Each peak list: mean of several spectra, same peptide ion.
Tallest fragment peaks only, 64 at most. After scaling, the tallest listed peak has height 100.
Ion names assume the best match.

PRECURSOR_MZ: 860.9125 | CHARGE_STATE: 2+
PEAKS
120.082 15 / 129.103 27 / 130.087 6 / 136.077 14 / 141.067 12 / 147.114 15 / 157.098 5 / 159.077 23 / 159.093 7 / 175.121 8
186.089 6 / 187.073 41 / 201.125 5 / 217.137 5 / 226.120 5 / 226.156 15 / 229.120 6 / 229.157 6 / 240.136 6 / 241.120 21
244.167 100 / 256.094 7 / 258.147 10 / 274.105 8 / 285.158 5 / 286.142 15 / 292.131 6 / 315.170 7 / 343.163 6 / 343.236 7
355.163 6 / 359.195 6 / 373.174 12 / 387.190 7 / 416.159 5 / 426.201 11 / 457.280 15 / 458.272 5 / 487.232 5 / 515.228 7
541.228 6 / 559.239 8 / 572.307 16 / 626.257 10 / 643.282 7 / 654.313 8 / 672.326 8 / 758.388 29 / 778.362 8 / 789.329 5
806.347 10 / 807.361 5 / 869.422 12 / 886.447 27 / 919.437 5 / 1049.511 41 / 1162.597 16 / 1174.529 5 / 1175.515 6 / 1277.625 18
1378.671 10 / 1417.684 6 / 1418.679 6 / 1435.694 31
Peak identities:
* 147.114 = y1 +K
* 244.167 = y2 +P
* 343.236 = y3 +V
* 457.280 = y4 +N
* 572.307 = y5 +D
* 758.388 = y6 +W
* 886.447 = y7 +Q
* 1049.511 = y8 +Y
* 1162.597 = y9 +L
* 1277.625 = y10 +D
* 1378.671 = y11 +T
* 1435.694 = y12 +G
* 187.073 = b2 +N[Deamidated]A
* 286.142 = b3 +V
* 343.163 = b4 +G
* 559.239 = b6 +TD
* 672.326 = b7 +L
* 129.103 = y1-18
* 130.087 = y1-17
* 226.156 = y2-18
* 869.422 = y7-17
* 1417.684 = y12-18
* 1418.679 = y12-17
* 426.201 = b5-18
* 541.228 = b6-18
* 654.313 = b7-18
* 159.077 = a2
* 258.147 = a3
* 315.170 = a4
* 157.098 = VG internal
* 201.125 = DL-28 internal
* 229.120 = DL internal
* 256.094 = GTD-18 internal
* 274.105 = GTD internal
* 292.131 = YQ internal
* 373.174 = VGTD internal
* 387.190 = GTDL internal
* 416.159 = WDN internal
* 515.228 = WDNV internal
* 136.077 = immonium Y
* 159.093 = immonium W
Interpretation: N[Deamidated]AVGTDLYQWDNVPK
Match confidence: 99%
From protein: Ferrienterobactin receptor (fepA, P05825)
Residues: 568-582
Order taken from the database: N1-A2

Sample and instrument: The analysed material came from Escherichia coli. The fragments were produced by HCD.